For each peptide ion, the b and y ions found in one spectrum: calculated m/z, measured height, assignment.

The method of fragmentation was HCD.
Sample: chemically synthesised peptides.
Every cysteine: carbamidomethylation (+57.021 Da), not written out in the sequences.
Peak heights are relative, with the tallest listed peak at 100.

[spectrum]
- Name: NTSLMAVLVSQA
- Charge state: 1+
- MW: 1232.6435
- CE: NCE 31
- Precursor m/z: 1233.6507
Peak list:
  216.10   61 b2
  305.15   22 y3
  416.21   43 b4
  618.29   74 b6
  717.36   100 b7
  830.44   64 b8

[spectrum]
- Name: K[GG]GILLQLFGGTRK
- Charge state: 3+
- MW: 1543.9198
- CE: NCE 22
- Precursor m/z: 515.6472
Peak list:
  147.11   3 y1
  259.66   5 y5^2
  300.17   6 b2
  320.21   6 b5^2
  333.19   39 y6^2
  384.24   31 b6^2
  389.73   22 y7^2
  413.25   8 b3
  440.78   29 b7^2
  453.76   9 y8^2
  461.28   12 y4
  510.30   46 y9^2
  514.32   12 b8^2
  518.30   100 y5
  526.33   16 b4
  566.85   22 y10^2
  623.39   26 y11^2
  639.42   27 b5
  651.90   23 y12^2
  665.37   79 y6
  699.91   10 b12^2
  767.48   54 b6
  778.46   32 y7
  880.56   36 b7

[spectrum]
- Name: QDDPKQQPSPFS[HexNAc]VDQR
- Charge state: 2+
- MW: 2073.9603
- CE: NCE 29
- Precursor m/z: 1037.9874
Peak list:
  175.12   2 y1
  303.18   91 y2
  359.12   3 b3
  418.20   4 y3
  517.27   3 y4
  584.27   4 b5
  712.33   9 b6
  807.38   4 y5
  840.38   23 b7
  858.93   100 y13^2
  916.44   4 y14^2
  937.44   82 b8
  1051.51   9 y7
  1235.59   48 y9
  1363.65   11 y10

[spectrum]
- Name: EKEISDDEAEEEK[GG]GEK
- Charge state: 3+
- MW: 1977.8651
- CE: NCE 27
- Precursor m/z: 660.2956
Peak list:
  147.11   20 y1
  258.14   14 b2
  276.16   6 y2
  288.16   2 y4^2
  333.18   49 y3
  387.19   18 b3
  409.18   4 b7^2
  417.20   12 y6^2
  473.70   13 b8^2
  481.72   17 y7^2
  500.27   12 b4
  509.22   9 b9^2
  517.24   25 y8^2
  573.74   7 b10^2
  575.31   40 y4
  581.76   8 y9^2
  638.26   2 b11^2
  639.28   12 y10^2
  696.79   3 y11^2
  702.33   10 b6
  702.79   2 b12^2
  704.36   57 y5
  740.31   51 y12^2
  796.85   27 y13^2
  817.36   25 b7
  823.86   6 b13^2
  833.40   100 y6
  852.37   22 b14^2
  861.37   46 y14^2
  916.89   8 b15^2
  925.42   3 y15^2
  946.40   33 b8
  962.44   81 y7
  1017.44   28 b9
  1033.48   43 y8
  1146.48   13 b10
  1162.52   6 y9
  1275.52   3 b11
  1404.56   4 b12
  1479.61   3 y12

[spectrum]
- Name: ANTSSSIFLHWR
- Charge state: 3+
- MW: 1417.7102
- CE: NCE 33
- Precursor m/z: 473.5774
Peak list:
  175.12   23 y1
  186.09   29 b2
  249.63   18 y3^2
  287.14   5 b3
  306.17   7 y4^2
  361.20   42 y2
  379.71   20 y5^2
  436.25   9 y6^2
  479.77   15 y7^2
  498.26   79 y3
  523.28   21 y8^2
  566.80   13 y9^2
  611.34   63 y4
  617.32   6 y10^2
  622.81   2 b11^2
  758.41   100 y5
  871.49   20 y6
  958.53   23 y7
  1045.56   19 y8
  1132.59   7 y9

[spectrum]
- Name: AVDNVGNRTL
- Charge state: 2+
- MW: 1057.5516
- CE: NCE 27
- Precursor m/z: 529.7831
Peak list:
  132.10   8 y1
  171.11   23 b2
  233.15   7 y2
  286.14   12 b3
  400.18   18 b4
  499.25   15 b5
  560.32   100 y5
  659.38   16 y6
  773.43   24 y7
  888.45   65 y8

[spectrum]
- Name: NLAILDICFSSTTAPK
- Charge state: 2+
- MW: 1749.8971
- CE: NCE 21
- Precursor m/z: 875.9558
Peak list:
  228.13   61 b2
  244.17   51 y2
  299.17   100 b3
  315.20   12 y3
  412.26   50 b4
  416.25   11 y4
  525.34   19 b5
  604.33   10 y6
  640.37   17 b6
  691.36   11 y7
  726.87   16 y13^2
  753.45   9 b7
  762.39   25 y14^2
  838.43   11 y8
  998.46   46 y9
  1111.55   25 y10
  1226.57   46 y11
  1339.66   68 y12
  1452.74   44 y13
  1507.75   10 b14
  1523.78   18 y14

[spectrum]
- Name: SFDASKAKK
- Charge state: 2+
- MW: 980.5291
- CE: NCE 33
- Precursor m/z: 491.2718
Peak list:
  147.11   37 y1
  235.11   31 b2
  275.21   11 y2
  281.19   2 y5^2
  316.71   3 y6^2
  346.24   14 y3
  350.13   26 b3
  374.22   11 y7^2
  421.17   3 b4
  447.76   14 y8^2
  474.34   7 y4
  508.20   3 b5
  561.37   23 y5
  632.41   36 y6
  636.30   1 b6
  707.34   6 b7
  747.44   100 y7
  835.43   4 b8
  894.50   3 y8

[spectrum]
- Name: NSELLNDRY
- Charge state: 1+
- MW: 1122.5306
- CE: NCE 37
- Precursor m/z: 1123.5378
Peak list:
  202.08   83 b2
  331.12   96 b3
  338.18   100 y2
  444.21   44 b4
  453.21   9 y3
  567.25   12 y4
  680.34   9 y5
  793.42   30 y6
  942.46   17 b8

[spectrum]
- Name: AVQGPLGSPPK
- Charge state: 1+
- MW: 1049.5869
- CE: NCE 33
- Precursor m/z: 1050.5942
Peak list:
  147.11   2 y1
  171.11   2 b2
  244.17   15 y2
  299.17   3 b3
  341.22   100 y3
  356.19   5 b4
  428.25   12 y4
  453.25   2 b5
  485.27   9 y5
  566.33   3 b6
  623.35   4 b7
  695.41   12 y7
  710.38   16 b8
  752.43   18 y8
  807.44   2 b9
  880.49   6 y9

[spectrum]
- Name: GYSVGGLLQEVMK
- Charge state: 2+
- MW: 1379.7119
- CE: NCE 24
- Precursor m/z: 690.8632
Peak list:
  147.11   6 y1
  221.09   15 b2
  278.15   11 y2
  308.12   23 b3
  377.22   5 y3
  407.19   5 b4
  464.21   3 b5
  487.77   3 y9^2
  506.26   7 y4
  537.30   9 y10^2
  580.82   14 y11^2
  634.32   17 b7
  747.40   27 b8
  860.49   7 y7
  875.46   1 b9
  917.51   27 y8
  974.53   100 y9
  1004.50   1 b10
  1073.60   16 y10
  1103.57   3 b11
  1160.63   16 y11
  1234.61   2 b12

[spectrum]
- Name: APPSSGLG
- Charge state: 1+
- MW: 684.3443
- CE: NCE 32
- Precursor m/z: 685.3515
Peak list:
  169.10   43 b2
  266.15   10 b3
  353.18   11 b4
  440.21   8 b5
  497.24   13 b6
  517.26   41 y6
  610.32   34 b7
  614.31   100 y7

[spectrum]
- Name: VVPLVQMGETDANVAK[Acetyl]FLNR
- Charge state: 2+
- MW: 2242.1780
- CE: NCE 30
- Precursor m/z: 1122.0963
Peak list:
  175.12   6 y1
  199.14   3 b2
  289.16   11 y2
  296.20   8 b3
  402.25   12 y3
  409.28   22 b4
  508.35   12 b5
  549.31   32 y4
  636.41   4 b6
  719.42   18 y5
  767.45   11 b7
  790.46   28 y6
  868.43   7 y15^2
  889.53   11 y7
  917.96   2 y16^2
  1003.57   15 y8
  1023.03   100 y18^2
  1074.61   28 y9
  1189.63   28 y10
  1290.68   40 y11
  1419.72   18 y12
  1476.74   71 y13
  1607.78   43 y14
  1735.84   33 y15
  1834.91   6 y16

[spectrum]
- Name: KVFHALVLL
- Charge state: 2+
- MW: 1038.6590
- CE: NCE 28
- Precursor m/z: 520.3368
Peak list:
  132.10   22 y1
  228.17   1 b2
  245.19   69 y2
  292.17   5 b5^2
  344.25   3 y3
  348.71   29 b6^2
  375.24   2 b3
  398.25   64 b7^2
  454.79   46 b8^2
  512.30   9 b4
  583.34   11 b5
  665.43   3 y6
  696.42   31 b6
  795.49   100 b7
  812.50   3 y7
  908.57   26 b8
  911.57   2 y8